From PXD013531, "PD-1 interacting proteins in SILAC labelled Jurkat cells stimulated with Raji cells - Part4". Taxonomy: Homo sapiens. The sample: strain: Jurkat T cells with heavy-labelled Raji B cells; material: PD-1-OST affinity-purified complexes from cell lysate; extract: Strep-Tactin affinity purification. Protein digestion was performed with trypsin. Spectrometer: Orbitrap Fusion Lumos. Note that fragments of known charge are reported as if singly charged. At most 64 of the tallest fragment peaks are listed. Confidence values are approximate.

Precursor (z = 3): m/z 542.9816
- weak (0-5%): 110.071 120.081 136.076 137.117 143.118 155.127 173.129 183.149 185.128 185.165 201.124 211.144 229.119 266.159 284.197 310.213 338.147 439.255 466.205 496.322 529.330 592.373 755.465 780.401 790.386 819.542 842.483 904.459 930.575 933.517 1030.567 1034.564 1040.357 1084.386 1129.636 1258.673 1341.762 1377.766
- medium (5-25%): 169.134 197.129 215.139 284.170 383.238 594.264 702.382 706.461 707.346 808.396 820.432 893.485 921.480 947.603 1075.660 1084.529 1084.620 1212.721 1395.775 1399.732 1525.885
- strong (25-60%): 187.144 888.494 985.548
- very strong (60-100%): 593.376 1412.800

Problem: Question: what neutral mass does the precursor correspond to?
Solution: In daltons, 1625.923, from (m/z − 1.00728) × 3.

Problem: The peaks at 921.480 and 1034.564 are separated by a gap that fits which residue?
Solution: Peak-to-peak difference 113.084; matches leucine or isoleucine (L/I), residue mass 113.084.

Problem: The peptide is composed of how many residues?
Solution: Number of residues: 14.

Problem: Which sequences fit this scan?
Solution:
1. TLAEHQQLIPLVEK[+8.0142]: secure, 99%

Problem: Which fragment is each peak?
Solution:
110.071	imm H
137.117	y1-H2O
155.127	y1
183.149	internal IP-CO
185.128	internal LA
187.144	a2
197.129	b2-H2O
201.124	internal VE-CO
211.144	internal IP
215.139	b2
229.119	internal VE
266.159	y2-H2O
284.170	y2
310.213	internal PLV
338.147	internal AEH
383.238	y3
439.255	internal PLVE
466.205	internal AEHQ
496.322	y4
529.330	y9-H2O(2+)
593.376	y5
706.461	y6
780.401	a7
790.386	b7-H2O
808.396	b7
819.542	y7
893.485	a8
904.459	b8-NH3
921.480	b8
930.575	y8-NH3
947.603	y8
1034.564	b9
1075.660	y9
1212.721	y10
1341.762	y11
1395.775	y12-NH3
1412.800	y12
1525.885	y13

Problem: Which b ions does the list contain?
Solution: b2, b7, b8 and b9.

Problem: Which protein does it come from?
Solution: Ubiquitin carboxyl-terminal hydrolase isozyme L5 (UCHL5, Q9Y5K5), residues 302 to 315.

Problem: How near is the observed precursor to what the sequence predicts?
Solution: Compared with the calculated m/z (542.9817), the error amounts to -0.1 ppm.

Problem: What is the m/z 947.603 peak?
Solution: It is y8 at m/z 947.603: the last 8 residues (QLIPLVEK), charge 1+.